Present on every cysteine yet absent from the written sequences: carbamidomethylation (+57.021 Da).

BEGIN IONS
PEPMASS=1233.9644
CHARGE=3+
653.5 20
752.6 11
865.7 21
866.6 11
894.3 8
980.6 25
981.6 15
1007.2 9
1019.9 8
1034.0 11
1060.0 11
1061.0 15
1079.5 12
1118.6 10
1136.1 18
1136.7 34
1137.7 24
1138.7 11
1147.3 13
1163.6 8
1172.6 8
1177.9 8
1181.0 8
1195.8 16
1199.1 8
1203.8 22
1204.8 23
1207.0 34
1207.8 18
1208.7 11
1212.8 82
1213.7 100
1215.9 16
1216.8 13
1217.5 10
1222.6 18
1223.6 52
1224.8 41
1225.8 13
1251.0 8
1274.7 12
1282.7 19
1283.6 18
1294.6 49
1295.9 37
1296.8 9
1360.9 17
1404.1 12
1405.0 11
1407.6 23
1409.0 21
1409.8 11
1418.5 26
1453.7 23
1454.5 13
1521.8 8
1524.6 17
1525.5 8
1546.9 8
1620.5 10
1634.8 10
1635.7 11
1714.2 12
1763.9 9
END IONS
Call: VAQYM[+15.9949]ADVLEDSKDKVQENLLASGVDLVTYITR, probability 0.99
Formula: C161H263N41O56S
Calculated mass: 3698.8713 Da
Precursor error: +0.0 ppm
Matched intensity: 45%
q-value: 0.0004
Species: Mus musculus
Residues whose order the peaks leave open: V1-D7, L9-Q17, N19-L20, T29-R33
What each peak is:
y11+	1223.6
y12+	1294.6
y11+ isotope	1224.8
y10+	1136.7
b26++	1418.5
y8+	980.6
y10+ isotope	1137.7
y13+	1407.6
y26++	1453.7
b21++	1203.8
y7+	865.7
y5+	653.5
y23++ or b23++	1282.7
b28++	1524.6
b25++	1360.9
y8+ isotope	981.6
b20++	1147.3
y25++	1404.1
y9+	1079.5
y15+ isotope	1635.7
y7+ isotope	866.6
y6+	752.6
b10-H2O+ or y10-H2O+	1118.6
y15+	1634.8
y16+	1763.9
b8+	894.3
y21-H2O++	1172.6

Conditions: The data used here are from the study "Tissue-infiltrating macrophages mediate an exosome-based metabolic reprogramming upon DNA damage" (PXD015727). Species of origin: Mus musculus. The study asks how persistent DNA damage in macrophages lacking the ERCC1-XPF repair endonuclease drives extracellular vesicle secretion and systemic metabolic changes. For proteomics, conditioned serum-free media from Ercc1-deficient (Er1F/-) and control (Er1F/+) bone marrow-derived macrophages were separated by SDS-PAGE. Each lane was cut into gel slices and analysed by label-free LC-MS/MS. Protease: trypsin. Recorded on LTQ Orbitrap. Low-resolution MS/MS; allow 0.5 m/z on fragment masses.